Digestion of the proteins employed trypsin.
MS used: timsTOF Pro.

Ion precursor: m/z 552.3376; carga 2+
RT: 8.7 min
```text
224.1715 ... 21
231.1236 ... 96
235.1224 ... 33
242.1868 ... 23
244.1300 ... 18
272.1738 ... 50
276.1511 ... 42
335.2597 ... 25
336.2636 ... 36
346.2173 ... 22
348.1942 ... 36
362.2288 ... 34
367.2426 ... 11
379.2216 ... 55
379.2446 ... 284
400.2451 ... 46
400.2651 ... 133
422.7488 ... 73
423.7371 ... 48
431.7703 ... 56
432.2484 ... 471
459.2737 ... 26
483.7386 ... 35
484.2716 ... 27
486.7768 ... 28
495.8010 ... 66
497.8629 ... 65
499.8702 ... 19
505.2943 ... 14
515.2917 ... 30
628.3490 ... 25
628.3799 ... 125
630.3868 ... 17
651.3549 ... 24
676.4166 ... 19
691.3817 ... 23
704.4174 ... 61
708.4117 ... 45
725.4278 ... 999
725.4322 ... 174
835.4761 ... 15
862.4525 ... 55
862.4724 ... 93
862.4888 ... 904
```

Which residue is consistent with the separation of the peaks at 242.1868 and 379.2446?
The gap is 137.0578, which matches histidine (H), residue mass 137.0589.

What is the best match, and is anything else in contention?
IKHPLDKPR
Conf.: secure, 99%

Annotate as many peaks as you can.
b2-H2O 224.1715
b2 242.1868
int. DK 244.1300
y2 272.1738
b3 379.2446
y3 400.2651
y7-H2O^2+ 422.7488
b4-NH3 459.2737
y8^2+ 495.8010
y4 515.2917
y5 628.3799
a6 676.4166
b6 704.4174
y6-NH3 708.4117
y6 725.4322
y7 862.4888

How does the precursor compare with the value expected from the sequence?
From the calculated m/z, 552.3378, an error of -0.4 ppm follows.